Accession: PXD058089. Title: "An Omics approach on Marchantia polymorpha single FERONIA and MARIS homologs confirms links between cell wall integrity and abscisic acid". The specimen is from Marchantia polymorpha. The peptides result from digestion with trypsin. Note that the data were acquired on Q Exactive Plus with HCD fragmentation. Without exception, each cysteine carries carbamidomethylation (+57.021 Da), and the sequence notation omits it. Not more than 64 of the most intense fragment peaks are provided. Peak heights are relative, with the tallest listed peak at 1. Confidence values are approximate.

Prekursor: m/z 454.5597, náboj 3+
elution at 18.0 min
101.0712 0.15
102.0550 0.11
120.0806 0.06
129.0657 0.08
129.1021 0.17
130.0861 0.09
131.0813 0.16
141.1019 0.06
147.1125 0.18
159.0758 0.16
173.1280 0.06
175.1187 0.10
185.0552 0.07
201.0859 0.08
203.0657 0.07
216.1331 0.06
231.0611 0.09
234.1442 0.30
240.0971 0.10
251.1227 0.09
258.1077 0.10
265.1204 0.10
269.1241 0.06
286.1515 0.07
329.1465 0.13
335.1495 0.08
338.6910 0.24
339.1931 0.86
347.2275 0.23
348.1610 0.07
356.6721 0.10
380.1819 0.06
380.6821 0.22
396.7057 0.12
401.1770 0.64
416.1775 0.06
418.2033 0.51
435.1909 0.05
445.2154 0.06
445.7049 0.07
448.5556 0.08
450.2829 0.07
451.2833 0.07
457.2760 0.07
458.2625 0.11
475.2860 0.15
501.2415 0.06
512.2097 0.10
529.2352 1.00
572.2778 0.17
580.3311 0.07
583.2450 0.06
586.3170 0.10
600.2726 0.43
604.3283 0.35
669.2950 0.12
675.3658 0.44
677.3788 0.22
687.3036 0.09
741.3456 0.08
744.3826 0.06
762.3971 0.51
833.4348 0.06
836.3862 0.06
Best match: REDQASAEQLSK (prob. 99%)
Modifications: none; Molecular formula: C54H92N18O23; Theoretical neutral mass: 1360.6583 Da; Error: -0.7 ppm; Explained intensity: 66%; Bonds covered: 10 of 11; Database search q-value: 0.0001; Source protein: Uncharacterized protein (AXG93_2278s1080, A0A176WG27); Order not fixed by the main ion series: R1-E2
Peaks accounted for:
ion	m/z
imm Q	101.0712
imm E	102.0550
y1-H2O	129.1021
y1-NH3	130.0861
int(AS-CO)	131.0813
y1	147.1125
int(AS)	159.0758
int(AE)	201.0859
y2-H2O	216.1331
y2	234.1442
int(EQ-H2O)	240.0971
int(EQ)	258.1077
b4++	265.1204
b2-NH3	269.1241
b2	286.1515
int(AEQ)	329.1465
b6-H2O++	335.1495
y3	347.2275
b3	401.1770
int(SAEQ)	416.1775
b8-H2O++	435.1909
precursor-H2O+++	448.5556
y4-H2O	457.2760
y4-NH3	458.2625
y4	475.2860
a4	501.2415
b4-NH3	512.2097
b4	529.2352
a5	572.2778
b5-NH3	583.2450
y5-H2O	586.3170
b5	600.2726
y5	604.3283
b6-H2O	669.2950
y6	675.3658
b6	687.3036
y7-H2O	744.3826
y7	762.3971
y8	833.4348